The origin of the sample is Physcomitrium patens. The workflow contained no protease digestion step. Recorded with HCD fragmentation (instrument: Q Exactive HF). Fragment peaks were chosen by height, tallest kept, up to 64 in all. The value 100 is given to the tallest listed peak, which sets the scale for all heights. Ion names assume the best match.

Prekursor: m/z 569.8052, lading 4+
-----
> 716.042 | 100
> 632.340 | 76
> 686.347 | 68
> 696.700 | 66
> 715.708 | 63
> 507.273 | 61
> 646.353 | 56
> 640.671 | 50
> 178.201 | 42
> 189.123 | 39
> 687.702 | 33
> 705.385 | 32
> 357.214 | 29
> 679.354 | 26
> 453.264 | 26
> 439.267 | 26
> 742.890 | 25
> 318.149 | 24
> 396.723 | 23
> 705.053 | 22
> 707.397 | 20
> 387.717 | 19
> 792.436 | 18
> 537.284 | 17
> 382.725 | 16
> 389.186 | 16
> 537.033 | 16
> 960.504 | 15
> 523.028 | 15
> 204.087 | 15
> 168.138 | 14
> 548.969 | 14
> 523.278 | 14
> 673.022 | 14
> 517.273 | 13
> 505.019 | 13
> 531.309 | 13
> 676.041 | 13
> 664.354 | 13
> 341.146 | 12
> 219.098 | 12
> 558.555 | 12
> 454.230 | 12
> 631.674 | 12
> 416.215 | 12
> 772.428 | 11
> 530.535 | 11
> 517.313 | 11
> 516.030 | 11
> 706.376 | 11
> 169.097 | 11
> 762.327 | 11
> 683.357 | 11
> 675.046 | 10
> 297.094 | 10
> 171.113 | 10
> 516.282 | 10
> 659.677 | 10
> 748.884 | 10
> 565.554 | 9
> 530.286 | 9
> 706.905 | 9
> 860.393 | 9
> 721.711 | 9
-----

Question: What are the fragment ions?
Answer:
mz,ion
189.123,y2
357.214,y4
507.273,y10^2+
686.347,y14^2+
742.890,y15^2+
676.041,y20^3+
705.053,y21^3+
679.354,b6
792.436,b7
396.723,b7^2+
453.264,b8^2+
531.309,b10^2+
632.340,b12^2+
960.504,b18^2+
640.671,b18^3+
673.022,b19^3+
696.700,b20^3+
715.708,b21^3+
171.113,y2-H2O
387.717,b7-H2O^2+
565.554,precursor-NH3^4+
169.097,int. AP
341.146,int. DGAP
705.385,y21^3+ 13C
716.042,b21^3+ 13C

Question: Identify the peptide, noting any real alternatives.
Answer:
#1 YSSRGKLIGVSDERKDGAPAGL (99%)

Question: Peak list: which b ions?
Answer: b6, b7, b8, b10, b12, b18, b19, b20 and b21.